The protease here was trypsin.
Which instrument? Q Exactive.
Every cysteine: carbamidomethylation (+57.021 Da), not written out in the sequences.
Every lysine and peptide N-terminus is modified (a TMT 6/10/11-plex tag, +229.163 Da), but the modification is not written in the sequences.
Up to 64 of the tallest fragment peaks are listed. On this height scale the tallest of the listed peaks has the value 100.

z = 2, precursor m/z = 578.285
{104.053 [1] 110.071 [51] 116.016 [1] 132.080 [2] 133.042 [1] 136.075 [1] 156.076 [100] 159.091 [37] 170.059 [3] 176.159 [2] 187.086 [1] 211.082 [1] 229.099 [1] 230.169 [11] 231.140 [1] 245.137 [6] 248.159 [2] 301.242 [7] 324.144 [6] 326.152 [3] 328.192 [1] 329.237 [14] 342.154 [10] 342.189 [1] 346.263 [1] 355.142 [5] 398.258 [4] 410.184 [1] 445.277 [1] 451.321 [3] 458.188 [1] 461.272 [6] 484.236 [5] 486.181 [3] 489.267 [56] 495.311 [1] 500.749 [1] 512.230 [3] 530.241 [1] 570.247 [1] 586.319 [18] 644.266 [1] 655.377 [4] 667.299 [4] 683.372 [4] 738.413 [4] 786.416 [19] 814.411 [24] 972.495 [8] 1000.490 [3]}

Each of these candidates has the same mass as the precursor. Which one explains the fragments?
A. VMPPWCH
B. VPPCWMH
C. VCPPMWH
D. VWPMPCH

The answer is VCPPMWH, option C. b and y ions matched: 3 for A, 4 for B, 10 for C and 3 for D.

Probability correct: 0.98
What each peak is: 104.05 [Imm-M] | 110.07 [Imm-H] | 133.04 [Imm-C(cam)] | 156.08 [y1] | 159.09 [Imm-W] | 229.10 [int. PM] | 230.17 [cleaved tag] | 301.24 [a1] | 324.14 [y2-H2O] | 326.15 [int. PPM] | 329.24 [b1] | 342.15 [y2] | 355.14 [int. CPP] | 461.27 [a2] | 486.18 [int. CPPM] | 489.27 [b2] | 512.23 [int. PPMW] | 570.25 [y4] | 586.32 [b3] | 655.38 [a4] | 667.30 [y5] | 683.37 [b4] | 786.42 [a5] | 814.41 [b5] | 972.50 [a6] | 1000.49 [b6]